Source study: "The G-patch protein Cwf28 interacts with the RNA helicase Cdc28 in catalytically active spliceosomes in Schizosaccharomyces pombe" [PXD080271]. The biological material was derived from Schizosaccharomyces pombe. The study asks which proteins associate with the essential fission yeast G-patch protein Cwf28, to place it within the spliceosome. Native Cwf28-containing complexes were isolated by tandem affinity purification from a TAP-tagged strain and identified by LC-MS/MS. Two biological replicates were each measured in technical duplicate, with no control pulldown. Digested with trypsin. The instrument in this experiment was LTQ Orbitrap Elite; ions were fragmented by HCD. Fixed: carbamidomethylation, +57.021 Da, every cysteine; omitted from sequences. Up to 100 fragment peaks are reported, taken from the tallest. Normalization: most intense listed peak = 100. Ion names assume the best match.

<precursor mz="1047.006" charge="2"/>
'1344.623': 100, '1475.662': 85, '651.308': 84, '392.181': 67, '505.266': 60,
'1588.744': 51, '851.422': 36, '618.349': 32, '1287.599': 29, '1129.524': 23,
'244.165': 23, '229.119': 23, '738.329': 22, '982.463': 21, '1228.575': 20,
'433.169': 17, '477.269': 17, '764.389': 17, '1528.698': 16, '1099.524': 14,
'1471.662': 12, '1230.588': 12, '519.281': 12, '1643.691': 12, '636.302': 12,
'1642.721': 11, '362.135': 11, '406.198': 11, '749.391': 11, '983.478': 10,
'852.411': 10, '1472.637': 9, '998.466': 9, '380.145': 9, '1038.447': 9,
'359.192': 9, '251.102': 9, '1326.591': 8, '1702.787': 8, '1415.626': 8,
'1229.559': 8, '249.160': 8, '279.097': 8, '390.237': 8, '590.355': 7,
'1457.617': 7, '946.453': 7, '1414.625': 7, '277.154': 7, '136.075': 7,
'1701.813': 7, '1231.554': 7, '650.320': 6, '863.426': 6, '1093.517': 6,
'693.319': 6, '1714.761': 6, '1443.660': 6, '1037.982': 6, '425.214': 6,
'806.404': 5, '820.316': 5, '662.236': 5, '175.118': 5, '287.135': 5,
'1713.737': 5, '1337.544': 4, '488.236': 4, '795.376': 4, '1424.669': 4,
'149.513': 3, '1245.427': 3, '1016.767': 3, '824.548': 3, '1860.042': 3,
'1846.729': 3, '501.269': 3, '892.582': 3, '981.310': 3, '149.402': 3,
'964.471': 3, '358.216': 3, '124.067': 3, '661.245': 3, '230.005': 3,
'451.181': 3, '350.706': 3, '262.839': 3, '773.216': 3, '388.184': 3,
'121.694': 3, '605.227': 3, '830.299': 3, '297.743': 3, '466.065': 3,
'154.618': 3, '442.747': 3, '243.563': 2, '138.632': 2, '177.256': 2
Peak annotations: 1344.623 (y12), 1475.662 (y13), 651.308 (y5), 392.181 (b3), 505.266 (b4), 1588.744 (y14), 851.422 (y7), 618.349 (b5), 1287.599 (y11), 1129.524 (y9), 229.119 (b2), 738.329 (y13++), 982.463 (y8), 477.269 (a4), 764.389 (y6), 1230.588 (y10), 519.281 (int EYII), 406.198 (int EYI), 749.391 (b6), 251.102 (int SY), 1326.591 (y12-H2O), 249.160 (int YI-CO), 390.237 (int YII), 590.355 (a5), 946.453 (b9-H2O), 277.154 (int YI), 136.075 (Y immonium), 1701.813 (y15), 863.426 (b8), 425.214 (y3), 806.404 (b7), 175.118 (y1), 1424.669 (b13-H2O), 964.471 (b9), 358.216 (int IIM), 388.184 (int EYI-H2O)
Putative peptide: VEYIIMGGTFMSLPESYR
Confidence: very high, 99%
Modifications: none | Bonds covered: 14 of 17 | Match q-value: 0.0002 | Protein: Elongator complex protein 3 (elp3, O14023) | Measured neutral mass: 2091.997 Da
Looks chimeric with: DYTANGGWETFLSYEDPK [z=2] - 244.165 (y2), 279.097 (b2), 359.192 (y3), 380.145 (b3), 451.181 (b4), 488.236 (y4), 1099.524 (y9), 1228.575 (y10), 1471.662 (y12), 1528.698 (y13)